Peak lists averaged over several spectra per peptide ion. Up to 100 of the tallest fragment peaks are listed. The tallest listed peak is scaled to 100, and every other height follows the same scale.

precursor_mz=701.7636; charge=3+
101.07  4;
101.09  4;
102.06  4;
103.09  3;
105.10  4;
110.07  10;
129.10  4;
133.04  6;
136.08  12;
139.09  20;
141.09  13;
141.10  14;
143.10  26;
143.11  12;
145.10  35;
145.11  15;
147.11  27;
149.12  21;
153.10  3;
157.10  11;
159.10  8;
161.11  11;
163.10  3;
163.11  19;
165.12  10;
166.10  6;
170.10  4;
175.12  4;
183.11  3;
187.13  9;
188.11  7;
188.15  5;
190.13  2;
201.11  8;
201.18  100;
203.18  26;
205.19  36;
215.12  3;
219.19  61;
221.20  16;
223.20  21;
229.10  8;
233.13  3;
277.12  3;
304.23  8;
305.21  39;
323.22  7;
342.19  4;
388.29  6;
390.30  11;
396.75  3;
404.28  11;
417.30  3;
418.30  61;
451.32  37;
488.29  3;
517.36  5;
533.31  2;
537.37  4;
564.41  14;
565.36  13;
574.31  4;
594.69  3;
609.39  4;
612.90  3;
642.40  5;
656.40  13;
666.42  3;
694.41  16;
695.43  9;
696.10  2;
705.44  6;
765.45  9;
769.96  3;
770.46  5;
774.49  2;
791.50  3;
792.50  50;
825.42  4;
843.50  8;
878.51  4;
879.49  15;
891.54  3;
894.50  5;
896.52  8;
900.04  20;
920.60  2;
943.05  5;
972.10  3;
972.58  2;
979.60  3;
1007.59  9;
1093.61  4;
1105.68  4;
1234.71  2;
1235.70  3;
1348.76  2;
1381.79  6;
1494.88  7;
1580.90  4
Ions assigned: 418.30 b1, 792.50 y4, 305.21 cleaved tag, 451.32 y1, 694.41 b3, 879.49 b5, 564.41 y2, 565.36 b2, 656.40 b6++, 390.30 a1, 765.45 b4, 843.50 y9++, 705.44 y7++, 770.46 b8++, 537.37 a2, 102.06 Imm-E, 342.19 internal PML, 396.75 y4++, 612.90 y5++, 666.42 a3, 769.96 y8++, 696.10 p-NH3+++, 774.49 y4-H2O
Likeliest peptide: (itraq8)-IFEANK(itraq8)PMLK(itraq8)
ID confidence: very high, 99%
Formula: C76[13C]21H163N22[15N]3O23S | Theoretical neutral mass: 2102.2690 Da | Explained intensity: 29% | From protein: Potassium binding protein Kbp (kbp, P0ADE6) | Protein positions: 124-133 | Taxon: Escherichia coli | Order taken from the database: P7-M8

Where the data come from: Sample organism: Escherichia coli. Fragmentation: HCD.